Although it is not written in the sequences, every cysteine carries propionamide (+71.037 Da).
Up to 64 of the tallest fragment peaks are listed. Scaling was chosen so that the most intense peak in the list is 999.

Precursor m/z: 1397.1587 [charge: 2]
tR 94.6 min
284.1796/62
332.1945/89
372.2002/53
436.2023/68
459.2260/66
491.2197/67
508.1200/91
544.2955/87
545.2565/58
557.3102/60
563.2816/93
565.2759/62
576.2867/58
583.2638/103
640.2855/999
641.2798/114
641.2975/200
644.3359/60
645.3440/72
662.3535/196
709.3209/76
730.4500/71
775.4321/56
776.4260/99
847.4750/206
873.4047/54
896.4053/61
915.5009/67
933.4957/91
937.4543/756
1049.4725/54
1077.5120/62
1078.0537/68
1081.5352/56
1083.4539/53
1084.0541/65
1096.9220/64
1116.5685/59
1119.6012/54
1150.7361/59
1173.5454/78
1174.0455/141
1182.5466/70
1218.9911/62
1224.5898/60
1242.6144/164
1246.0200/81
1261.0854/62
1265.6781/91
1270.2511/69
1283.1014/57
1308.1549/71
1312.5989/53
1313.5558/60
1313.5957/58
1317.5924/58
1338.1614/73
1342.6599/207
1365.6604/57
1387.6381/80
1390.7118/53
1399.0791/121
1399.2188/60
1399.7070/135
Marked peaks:
583.2638	y4
640.2855	y5
937.4543	y8
1312.5989	y11
563.2816	b5
662.3535	b6
775.4321	b7
933.4957	b9
372.2002	y3-64
576.2867	y5-64
644.3359	b6-18
459.2260	internal M[+15.9949]IPT
1313.5957	y11 isotope
Candidate peptides:
  TTFVNVIASGQFSEDM[+15.9949]IPTVGFNM[+15.9949]R, probability 0.90
PTMs: oxidation on M16 and oxidation on M24 | Molecular formula: C122H189N31O40S2 | Monoisotopic mass: 2792.3150 Da | Matched intensity: 39% | Bonds covered: 8 of 24 | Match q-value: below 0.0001 | Protein match: ADP-ribosylation factor-like protein 8B (ARL8B, Q9NVJ2) | Taxon: Homo sapiens | Observed mass: 2792.303 Da | Order taken from the database: T1-N5, A8-S9, G10-E14, D15-I17, P18-V20, F22-R25

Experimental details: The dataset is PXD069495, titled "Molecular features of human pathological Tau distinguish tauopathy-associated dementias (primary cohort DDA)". Source species: Homo sapiens. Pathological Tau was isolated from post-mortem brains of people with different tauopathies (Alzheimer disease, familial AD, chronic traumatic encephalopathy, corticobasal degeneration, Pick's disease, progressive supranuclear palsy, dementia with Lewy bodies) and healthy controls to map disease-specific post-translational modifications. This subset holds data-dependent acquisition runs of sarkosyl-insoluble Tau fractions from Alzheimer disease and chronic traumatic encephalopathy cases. Experimental condition: material: cerebral cortex; clinical group: chronic traumatic encephalopathy; extract: sarkosyl-insoluble fraction. Enzyme: trypsin. The experiment used timsTOF Pro as its mass spectrometer.